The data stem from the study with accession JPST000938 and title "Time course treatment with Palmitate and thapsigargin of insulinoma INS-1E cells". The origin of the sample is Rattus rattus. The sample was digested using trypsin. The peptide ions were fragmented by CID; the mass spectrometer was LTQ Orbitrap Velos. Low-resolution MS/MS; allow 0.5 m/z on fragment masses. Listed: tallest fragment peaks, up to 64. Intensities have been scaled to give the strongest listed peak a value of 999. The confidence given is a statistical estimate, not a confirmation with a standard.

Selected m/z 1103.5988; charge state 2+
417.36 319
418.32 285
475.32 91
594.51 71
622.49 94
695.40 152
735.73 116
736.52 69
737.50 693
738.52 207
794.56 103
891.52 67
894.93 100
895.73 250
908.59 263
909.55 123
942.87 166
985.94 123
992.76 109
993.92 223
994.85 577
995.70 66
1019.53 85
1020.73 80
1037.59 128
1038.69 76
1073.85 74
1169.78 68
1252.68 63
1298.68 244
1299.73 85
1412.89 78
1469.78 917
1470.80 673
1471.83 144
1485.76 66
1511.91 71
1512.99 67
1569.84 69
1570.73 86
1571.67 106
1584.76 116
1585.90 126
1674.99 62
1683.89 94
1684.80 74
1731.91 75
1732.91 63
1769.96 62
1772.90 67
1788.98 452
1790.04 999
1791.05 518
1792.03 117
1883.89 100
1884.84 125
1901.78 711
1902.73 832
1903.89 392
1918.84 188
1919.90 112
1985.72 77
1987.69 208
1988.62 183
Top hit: [iTRAQ8plex]-LGFDK[iTRAQ8plex]ENVYDELR (prob. 99%)
Mods: an iTRAQ 8-plex tag on the N-terminus and an iTRAQ 8-plex tag on K5 | Molecular formula: C85[13C]14H156N24[15N]2O30 | Error: -2.7 ppm | Explained intensity: 57% | Bond coverage: 10 of 12 | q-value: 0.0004
Explained peaks: y3 at 417.36, y5 at 695.40, y6 at 794.56, y7 at 908.59, y8 at 1037.59, y9 at 1469.78, y9^2 at 735.73, y10 at 1584.76, y11 at 1731.91, y12 at 1788.98, y12^2 at 894.93, b1 at 418.32, b2 at 475.32, b3 at 622.49, b4 at 737.50, b5 at 1169.78, b7 at 1412.89, b8 at 1511.91, b9 at 1674.99, b10 at 1790.04, b10^2 at 895.73, y7-17 at 891.52, y8-18 at 1019.53, b10-17 at 1772.90, a3 at 594.51, b4 13C at 738.52, y7 13C at 909.55, y8 13C at 1038.69, y9 13C at 1470.80, b8 13C at 1512.99, y10 13C at 1585.90, y11 13C at 1732.91, b10 13C at 1791.05